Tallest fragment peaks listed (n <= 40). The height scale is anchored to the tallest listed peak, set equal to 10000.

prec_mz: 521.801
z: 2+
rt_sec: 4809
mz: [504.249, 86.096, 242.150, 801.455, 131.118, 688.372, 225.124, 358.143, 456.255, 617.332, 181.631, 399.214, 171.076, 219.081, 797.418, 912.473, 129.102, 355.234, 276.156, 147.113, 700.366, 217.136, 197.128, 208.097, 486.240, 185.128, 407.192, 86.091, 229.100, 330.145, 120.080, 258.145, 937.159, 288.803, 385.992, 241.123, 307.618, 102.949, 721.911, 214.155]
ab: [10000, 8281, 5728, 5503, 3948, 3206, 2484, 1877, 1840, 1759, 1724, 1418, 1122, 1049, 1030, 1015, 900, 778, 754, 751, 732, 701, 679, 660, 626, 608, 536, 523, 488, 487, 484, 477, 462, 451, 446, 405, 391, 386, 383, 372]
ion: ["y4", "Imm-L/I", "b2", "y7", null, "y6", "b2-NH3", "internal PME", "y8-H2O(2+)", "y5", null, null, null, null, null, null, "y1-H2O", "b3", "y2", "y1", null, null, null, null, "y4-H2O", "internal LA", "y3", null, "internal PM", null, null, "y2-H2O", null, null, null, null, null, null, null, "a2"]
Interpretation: LQLALPMEK (almost certain)
Modified residues: none
Explained intensity: 72%
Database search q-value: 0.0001
Observed mass: 1041.587 Da
Stretches of unproven order: L1-Q2

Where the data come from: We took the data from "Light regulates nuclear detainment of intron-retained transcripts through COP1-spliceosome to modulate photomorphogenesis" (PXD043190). The sample analysed here came from Arabidopsis thaliana. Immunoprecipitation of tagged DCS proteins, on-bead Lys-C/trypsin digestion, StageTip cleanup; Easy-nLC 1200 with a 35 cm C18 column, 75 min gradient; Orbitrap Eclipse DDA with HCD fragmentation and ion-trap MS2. The sample: genotype: DCS2 overexpression (YFP tag); treatment: immunoprecipitation bait DCS2 (YFP tag). Digestion was done with trypsin. The technique used to fragment the peptides was HCD.